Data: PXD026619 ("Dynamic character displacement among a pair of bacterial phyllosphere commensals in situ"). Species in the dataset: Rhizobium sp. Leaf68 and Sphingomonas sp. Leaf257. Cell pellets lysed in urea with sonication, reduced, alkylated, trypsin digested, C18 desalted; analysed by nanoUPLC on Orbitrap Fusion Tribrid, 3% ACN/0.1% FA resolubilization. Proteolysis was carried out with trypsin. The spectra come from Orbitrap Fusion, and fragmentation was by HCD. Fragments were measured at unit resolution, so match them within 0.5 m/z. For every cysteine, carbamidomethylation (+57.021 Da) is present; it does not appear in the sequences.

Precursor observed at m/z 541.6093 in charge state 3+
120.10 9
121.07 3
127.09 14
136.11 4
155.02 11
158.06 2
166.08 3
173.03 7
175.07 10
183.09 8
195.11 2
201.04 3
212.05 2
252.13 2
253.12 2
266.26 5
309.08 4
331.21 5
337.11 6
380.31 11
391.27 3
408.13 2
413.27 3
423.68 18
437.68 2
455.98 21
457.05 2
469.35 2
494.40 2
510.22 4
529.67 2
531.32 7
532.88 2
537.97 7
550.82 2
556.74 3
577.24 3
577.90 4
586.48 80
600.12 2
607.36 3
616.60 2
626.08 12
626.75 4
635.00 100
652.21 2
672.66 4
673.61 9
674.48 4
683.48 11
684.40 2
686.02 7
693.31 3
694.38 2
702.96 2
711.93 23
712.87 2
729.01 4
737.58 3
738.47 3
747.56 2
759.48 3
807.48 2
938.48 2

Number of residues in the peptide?
15 residues long.

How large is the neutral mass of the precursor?
The calculation (m/z − 1.00728) × 3 returns 1621.806 Da.

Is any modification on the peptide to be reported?
None.

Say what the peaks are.
y11++ = 635.00; y10++ = 586.48; y13++ = 711.93; y12+++ = 455.98; y11+++ or b9-H2O++ = 423.68; y11-H2O++ = 626.08; y12++ = 683.48; y6++ = 380.31; y1+ = 175.07; b2-H2O+ = 183.09; a2+ = 173.03; b4-H2O+ = 337.11; y2+ = 331.21; b2+ = 201.04; y6+ = 759.48; y1-NH3+ = 158.06; y8++ = 494.40

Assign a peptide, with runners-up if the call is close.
{"EAGPPPSIDLDAERR": "99%"}

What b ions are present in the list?
b2.